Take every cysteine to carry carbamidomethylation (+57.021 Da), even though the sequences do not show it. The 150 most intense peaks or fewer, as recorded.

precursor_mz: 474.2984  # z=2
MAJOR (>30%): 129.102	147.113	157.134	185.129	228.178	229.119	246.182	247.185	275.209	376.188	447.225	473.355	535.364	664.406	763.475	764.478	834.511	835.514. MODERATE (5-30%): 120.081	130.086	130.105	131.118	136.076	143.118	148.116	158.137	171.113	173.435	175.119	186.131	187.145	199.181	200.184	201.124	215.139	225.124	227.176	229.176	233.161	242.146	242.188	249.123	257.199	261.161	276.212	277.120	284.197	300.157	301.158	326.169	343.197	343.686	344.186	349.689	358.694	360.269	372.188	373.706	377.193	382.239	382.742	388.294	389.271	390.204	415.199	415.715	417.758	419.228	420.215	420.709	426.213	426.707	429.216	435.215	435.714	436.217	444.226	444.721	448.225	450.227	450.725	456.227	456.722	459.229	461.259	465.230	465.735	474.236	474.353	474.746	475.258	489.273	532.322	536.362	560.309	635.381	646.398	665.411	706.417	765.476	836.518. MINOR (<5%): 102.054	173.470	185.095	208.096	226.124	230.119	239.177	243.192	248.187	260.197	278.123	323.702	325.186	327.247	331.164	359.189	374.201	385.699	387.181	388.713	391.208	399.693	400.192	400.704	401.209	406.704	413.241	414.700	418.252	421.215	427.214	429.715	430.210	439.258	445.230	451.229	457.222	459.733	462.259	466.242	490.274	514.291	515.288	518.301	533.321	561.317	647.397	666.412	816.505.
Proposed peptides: {"IAVEFLKK": "99%"}
Modified residues: none
Precursor error: -3.1 ppm
Share of listed intensity explained: 62%
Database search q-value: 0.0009
From protein: Galactokinase (galK, Q8RHD0)
Position in protein: 284-291
Observed mass: 946.582 Da
Residues whose order the peaks leave open: none
Peak assignments: 102.054 (Imm-E) | 120.081 (Imm-F) | 129.102 (y1-H2O) | 130.086 (y1-NH3) | 130.105 (y1-H2O M+1) | 143.118 (internal-AV-CO) | 147.113 (y1) | 148.116 (y1 M+1) | 157.134 (a2) | 158.137 (a2 M+1) | 171.113 (internal-AV) | 185.129 (b2) | 186.131 (b2 M+1) | 201.124 (internal-VE-CO) | 229.119 (internal-VE) | 242.188 (internal-LK) | 243.192 (internal-LK M+1) | 249.123 (internal-EF-CO) | 257.199 (y2-H2O) | 261.161 (internal-FL) | 275.209 (y2) | 276.212 (y2 M+1) | 277.120 (internal-EF) | 278.123 (internal-EF M+1) | 284.197 (b3) | 300.157 (internal-AVE) | 301.158 (internal-AVE M+1) | 323.702 (y5-H2O++) | 376.188 (internal-VEF) | 377.193 (internal-VEF M+1) | 382.239 (y6++) | 382.742 (y6++ M+1) | 388.294 (y3) | 390.204 (internal-EFL) | 391.208 (internal-EFL M+1) | 413.241 (b4) | 417.758 (y7++) | 447.225 (internal-AVEF) | 448.225 (internal-AVEF M+1) | 489.273 (internal-VEFL) | 490.274 (internal-VEFL M+1) | 518.301 (internal-EFLK) | 535.364 (y4) | 536.362 (y4 M+1) | 560.309 (b5) | 561.317 (b5 M+1) | 646.398 (y5-H2O) | 647.397 (y5-H2O M+1) | 664.406 (y5) | 665.411 (y5 M+1) | 666.412 (y5 M+2) | 763.475 (y6) | 764.478 (y6 M+1) | 765.476 (y6 M+2) | 816.505 (y7-H2O) | 834.511 (y7) | 835.514 (y7 M+1) | 836.518 (y7 M+2)

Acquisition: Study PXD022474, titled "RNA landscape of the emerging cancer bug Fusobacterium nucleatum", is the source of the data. Species sampled: Fusobacterium nucleatum subsp. nucleatum ATCC 23726. The sample: strain: ATCC 23726. Protease for the digest: trypsin. Mass spectrometer: Orbitrap Fusion. Fragmentation method: HCD.